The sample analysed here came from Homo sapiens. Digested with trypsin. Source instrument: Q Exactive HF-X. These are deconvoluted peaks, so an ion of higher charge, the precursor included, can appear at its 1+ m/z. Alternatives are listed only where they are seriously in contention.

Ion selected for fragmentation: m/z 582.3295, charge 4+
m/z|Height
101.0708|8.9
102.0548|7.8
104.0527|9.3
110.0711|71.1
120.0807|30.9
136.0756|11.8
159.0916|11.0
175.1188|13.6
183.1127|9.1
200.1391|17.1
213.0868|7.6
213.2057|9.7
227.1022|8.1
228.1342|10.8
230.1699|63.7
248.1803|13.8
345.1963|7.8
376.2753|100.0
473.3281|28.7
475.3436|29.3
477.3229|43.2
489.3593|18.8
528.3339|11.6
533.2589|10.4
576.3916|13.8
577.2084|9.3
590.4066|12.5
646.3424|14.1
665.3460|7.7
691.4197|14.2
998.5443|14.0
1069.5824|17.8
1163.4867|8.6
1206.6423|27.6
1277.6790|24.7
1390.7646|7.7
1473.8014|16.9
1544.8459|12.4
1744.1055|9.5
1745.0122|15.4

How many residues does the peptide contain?
It contains 17 residues.

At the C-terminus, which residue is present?
The residue is lysine (K).

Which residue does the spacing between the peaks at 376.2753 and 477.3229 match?
That is a gap of 101.0476, so it matches threonine (T) (residue mass 101.0477).

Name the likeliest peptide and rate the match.
1. (+229.16)-ANLLNNEAHAITMQVTK(+229.16)	secure, 99%

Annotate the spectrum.
* 376.2753 = y1 +K(+229.16)
* 477.3229 = y2 +T
* 576.3916 = y3 +V
* 528.3339 = b3 +(+229.16)-ANL
* 998.5443 = b7
* 1069.5824 = b8 +A
* 1206.6423 = b9 +H
* 1277.6790 = b10 +A
* 1390.7646 = b11 +I
* 1473.8014 = b12-H2O
* 200.1391 = internal-NL-CO
* 228.1342 = internal-NL
* 101.0708 = Q immonium
* 102.0548 = E immonium
* 104.0527 = M immonium
* 110.0711 = H immonium
* 230.1699 = whole tag